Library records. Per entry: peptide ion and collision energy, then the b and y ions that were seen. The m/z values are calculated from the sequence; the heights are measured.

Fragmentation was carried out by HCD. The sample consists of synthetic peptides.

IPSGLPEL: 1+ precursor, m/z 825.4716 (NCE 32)
211.144	9	b2
261.145	5	y2
298.176	3	b3
355.198	100	b4
358.197	91	y3
468.282	36	b5
471.281	4	y4
565.334	1	b6
694.377	4	b7
712.388	12	y7

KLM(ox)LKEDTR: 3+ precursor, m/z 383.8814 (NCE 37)
175.119	47	y1
195.114	5	b3^2
242.186	10	b2
276.167	100	y2
324.669	13	y5^2
381.211	7	y6^2
391.194	33	y3
454.729	5	y7^2
520.236	64	y4
648.331	45	y5
761.415	29	y6

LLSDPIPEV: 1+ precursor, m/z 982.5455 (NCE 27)
227.175	4	b2
344.182	68	y3
429.234	20	b4
457.266	2	y4
526.287	37	b5
554.318	20	y5
639.371	100	b6
669.345	5	y6
736.424	3	b7
756.377	3	y7
865.467	7	b8

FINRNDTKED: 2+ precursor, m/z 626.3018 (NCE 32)
134.045	6	y1
261.160	11	b2
263.087	10	y2
391.182	14	y3
492.230	18	y4
495.262	14	b8^2
496.226	7	y8^2
531.304	6	b4
552.768	8	y9^2
559.783	100	b9^2
645.347	5	b5
760.374	80	b6
861.421	55	b7
877.401	2	y7
989.516	34	b8
991.444	21	y8
1104.528	4	y9

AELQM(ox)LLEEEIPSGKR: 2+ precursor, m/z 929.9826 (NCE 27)
175.119	25	y1
201.087	12	b2
544.320	100	y5
589.265	17	b5
657.404	13	y6
702.349	19	b6
709.371	9	y12^2
773.401	12	y13^2
786.447	21	y7
815.433	19	b7
829.943	20	y14^2
915.489	25	y8
1044.532	42	y9
1157.616	40	y10
1202.561	27	b10
1270.700	22	y11
1417.736	15	y12

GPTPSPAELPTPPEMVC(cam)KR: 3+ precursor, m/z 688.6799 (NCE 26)
155.081	11	b2
175.119	5	y1
256.129	23	b3
347.180	1	y5^2
353.182	2	b4
440.214	3	b5
460.228	4	y7^2
463.245	1	y3
508.754	100	y8^2
607.805	10	y10^2
608.304	6	b7
664.347	4	y11^2
693.353	3	y5
728.868	3	y12^2
737.346	2	b8
812.913	26	y14^2
822.396	2	y6
850.430	11	b9
856.429	8	y15^2
904.955	75	y16^2
919.449	18	y7
955.479	12	y17^2
1016.502	19	y8
1048.531	14	b11
1117.549	3	y9
1214.602	12	y10

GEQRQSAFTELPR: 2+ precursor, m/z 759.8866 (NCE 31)
175.119	13	y1
187.071	4	b2
272.172	15	y2
379.183	2	b7^2
385.256	33	y3
471.231	10	b4
503.241	3	b9^2
514.298	3	y4
567.762	3	b10^2
599.290	2	b5
615.346	4	y5
666.855	100	y11^2
757.359	2	b7
762.414	6	y6
833.452	7	y7
904.427	5	b8
920.484	14	y8
1005.475	3	b9
1048.542	15	y9
1134.517	25	b10
1247.601	14	b11